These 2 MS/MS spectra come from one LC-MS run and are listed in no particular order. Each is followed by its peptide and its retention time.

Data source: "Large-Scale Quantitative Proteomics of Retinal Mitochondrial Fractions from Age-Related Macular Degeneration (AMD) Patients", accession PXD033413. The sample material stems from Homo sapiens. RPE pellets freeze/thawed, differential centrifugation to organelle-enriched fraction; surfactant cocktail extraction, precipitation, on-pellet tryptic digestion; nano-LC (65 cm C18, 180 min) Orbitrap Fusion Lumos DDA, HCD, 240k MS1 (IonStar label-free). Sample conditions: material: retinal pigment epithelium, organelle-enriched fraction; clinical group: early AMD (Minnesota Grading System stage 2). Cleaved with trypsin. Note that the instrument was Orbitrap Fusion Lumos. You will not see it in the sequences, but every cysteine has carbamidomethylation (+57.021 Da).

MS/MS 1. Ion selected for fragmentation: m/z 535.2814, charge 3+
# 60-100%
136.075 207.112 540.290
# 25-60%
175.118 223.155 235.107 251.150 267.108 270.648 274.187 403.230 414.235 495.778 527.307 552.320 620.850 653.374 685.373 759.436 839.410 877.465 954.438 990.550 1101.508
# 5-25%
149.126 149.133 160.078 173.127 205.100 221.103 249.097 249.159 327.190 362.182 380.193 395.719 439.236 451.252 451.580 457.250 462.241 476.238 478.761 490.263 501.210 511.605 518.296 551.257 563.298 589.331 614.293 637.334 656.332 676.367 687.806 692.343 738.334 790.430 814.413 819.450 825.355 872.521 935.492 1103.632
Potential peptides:
- AYEHILSHLHEVR (prob. 0.99)
Marked peaks:
207.11: a2+
540.29: y4+
136.08: imm Y
990.55: y8+
274.19: y2+
653.37: y5+
620.85: y10++
414.24: y10+++
552.32: y9++
877.47: y7+
267.11: int(EH)
175.12: y1+
403.23: y3+
270.65: y4++
223.16: int(HI-CO)
251.15: int(HI)
235.11: b2+
495.78: y8++
685.37: y11++
439.24: y7++
380.19: int(EHI)
249.10: int(EH-H2O)
1103.63: y9+
676.37: y11-H2O++
511.61: y12+++
614.29: b5+
501.21: b4+
790.43: y6+
327.19: y5++
395.72: y6++
814.41: b7+
457.25: y11+++
362.18: int(EHI-H2O)
476.24: b8++
tR = 56.1 min

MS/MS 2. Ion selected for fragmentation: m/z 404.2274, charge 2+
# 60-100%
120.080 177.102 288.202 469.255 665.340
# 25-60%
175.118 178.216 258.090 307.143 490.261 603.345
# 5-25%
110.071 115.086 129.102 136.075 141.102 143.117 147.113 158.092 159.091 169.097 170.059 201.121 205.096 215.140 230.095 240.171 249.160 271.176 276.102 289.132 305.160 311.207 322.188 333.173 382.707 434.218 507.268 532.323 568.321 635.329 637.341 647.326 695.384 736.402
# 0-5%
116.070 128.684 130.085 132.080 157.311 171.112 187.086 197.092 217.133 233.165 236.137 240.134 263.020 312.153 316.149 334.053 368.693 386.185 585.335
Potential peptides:
- AVS[Dehydrated]VFFR (prob. 0.90)
Marked peaks:
120.08: imm F
469.26: y3+
175.12: y1+
736.40: y6+
143.12: a2+
158.09: y1-NH3+
305.16: y2-NH3+
322.19: y2+
637.34: y5+
568.32: y4+
240.13: b3+
171.11: b2+
tR = 63.2 min